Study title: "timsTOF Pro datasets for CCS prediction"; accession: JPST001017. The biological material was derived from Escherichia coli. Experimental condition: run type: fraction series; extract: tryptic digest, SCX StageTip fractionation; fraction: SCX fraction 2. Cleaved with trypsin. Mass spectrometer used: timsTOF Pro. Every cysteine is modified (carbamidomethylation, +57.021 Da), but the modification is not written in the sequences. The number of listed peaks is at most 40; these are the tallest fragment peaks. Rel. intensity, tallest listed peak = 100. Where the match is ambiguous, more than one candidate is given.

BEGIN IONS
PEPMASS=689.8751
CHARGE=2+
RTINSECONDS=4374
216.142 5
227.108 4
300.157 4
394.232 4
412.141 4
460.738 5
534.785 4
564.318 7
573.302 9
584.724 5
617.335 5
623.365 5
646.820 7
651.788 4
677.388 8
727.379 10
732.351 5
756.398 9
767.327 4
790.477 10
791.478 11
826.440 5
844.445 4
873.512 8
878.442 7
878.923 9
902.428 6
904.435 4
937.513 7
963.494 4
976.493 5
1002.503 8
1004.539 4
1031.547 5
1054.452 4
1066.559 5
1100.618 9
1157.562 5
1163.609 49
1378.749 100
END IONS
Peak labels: 564.32 [y(4)] | 677.39 [y(5) +I] | 790.48 [y(6) +L] | 937.51 [y(7) +M(+15.99)] | 1066.56 [y(8) +E] | 1163.61 [y(9) +P] | 873.51 [y(7)-CH4SO] | 573.30 [y(9)-H2O 2+]
Putative peptide: SKPEM(+15.99)LIELFR
P(correct): 99%
Molecular formula: C62H103N15O18S
Calculated mass: 1377.7326 Da
Error: +2.2 ppm
Backbone bonds with an ion: 6 of 10
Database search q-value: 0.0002
Protein's organism: Escherichia coli
Stretches of unproven order: S1-K2, E8-R11